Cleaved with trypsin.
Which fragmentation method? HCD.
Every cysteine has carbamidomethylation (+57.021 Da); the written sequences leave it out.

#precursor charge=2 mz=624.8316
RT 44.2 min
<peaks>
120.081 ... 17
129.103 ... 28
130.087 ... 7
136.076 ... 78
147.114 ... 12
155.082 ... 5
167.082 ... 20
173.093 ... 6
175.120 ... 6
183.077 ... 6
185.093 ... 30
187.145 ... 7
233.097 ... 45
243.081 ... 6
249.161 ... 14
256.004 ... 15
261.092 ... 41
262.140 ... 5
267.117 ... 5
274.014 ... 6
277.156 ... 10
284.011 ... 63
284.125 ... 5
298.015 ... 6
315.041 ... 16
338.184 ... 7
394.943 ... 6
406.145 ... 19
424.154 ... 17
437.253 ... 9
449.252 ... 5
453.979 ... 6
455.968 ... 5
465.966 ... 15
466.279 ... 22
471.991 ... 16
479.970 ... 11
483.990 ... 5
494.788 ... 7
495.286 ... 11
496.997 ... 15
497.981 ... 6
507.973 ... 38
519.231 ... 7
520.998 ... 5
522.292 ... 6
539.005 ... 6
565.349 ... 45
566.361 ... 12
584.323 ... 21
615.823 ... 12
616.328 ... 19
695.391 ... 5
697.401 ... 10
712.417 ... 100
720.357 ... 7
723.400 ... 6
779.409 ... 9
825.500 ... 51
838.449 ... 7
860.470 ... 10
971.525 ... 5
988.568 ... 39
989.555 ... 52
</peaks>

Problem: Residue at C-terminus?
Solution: K = lysine.

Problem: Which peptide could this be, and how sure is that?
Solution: EMYLFVYRK
Estimated probability: 99%

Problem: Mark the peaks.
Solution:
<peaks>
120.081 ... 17 [immonium F]
129.103 ... 28 [y1-H2O+]
130.087 ... 7 [y1-NH3+]
136.076 ... 78 [immonium Y]
147.114 ... 12 [y1+]
155.082 ... 5 [none]
167.082 ... 20 [none]
173.093 ... 6 [none]
175.120 ... 6 [none]
183.077 ... 6 [none]
185.093 ... 30 [none]
187.145 ... 7 [none]
233.097 ... 45 [a2+]
243.081 ... 6 [b2-H2O+]
249.161 ... 14 [int YL-CO]
256.004 ... 15 [none]
261.092 ... 41 [b2+]
262.140 ... 5 [none]
267.117 ... 5 [none]
274.014 ... 6 [none]
277.156 ... 10 [int YL]
284.011 ... 63 [none]
284.125 ... 5 [none]
298.015 ... 6 [none]
315.041 ... 16 [none]
338.184 ... 7 [none]
394.943 ... 6 [none]
406.145 ... 19 [b3-H2O+]
424.154 ... 17 [b3+]
437.253 ... 9 [none]
449.252 ... 5 [y3-NH3+]
453.979 ... 6 [none]
455.968 ... 5 [none]
465.966 ... 15 [none]
466.279 ... 22 [y3+]
471.991 ... 16 [none]
479.970 ... 11 [none]
483.990 ... 5 [none]
494.788 ... 7 [y7++]
495.286 ... 11 [none]
496.997 ... 15 [none]
497.981 ... 6 [none]
507.973 ... 38 [none]
519.231 ... 7 [b4-H2O+]
520.998 ... 5 [none]
522.292 ... 6 [none]
539.005 ... 6 [none]
565.349 ... 45 [y4+]
566.361 ... 12 [none]
584.323 ... 21 [none]
615.823 ... 12 [precursor-H2O++]
616.328 ... 19 [none]
695.391 ... 5 [y5-NH3+]
697.401 ... 10 [none]
712.417 ... 100 [y5+]
720.357 ... 7 [none]
723.400 ... 6 [none]
779.409 ... 9 [none]
825.500 ... 51 [y6+]
838.449 ... 7 [none]
860.470 ... 10 [none]
971.525 ... 5 [none]
988.568 ... 39 [y7+]
989.555 ... 52 [none]
</peaks>

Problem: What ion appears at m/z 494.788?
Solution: The signal at m/z 494.788 corresponds to y7++, namely the last 7 residues (YLFVYRK), charge 2+.

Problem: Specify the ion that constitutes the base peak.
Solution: Ion y5+ is the peak at m/z 712.417: the last 5 residues (FVYRK), charge 1+.

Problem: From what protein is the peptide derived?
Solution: Deoxyribonuclease-1-like 2 (DNASE1L2, Q92874), residues 99 to 107.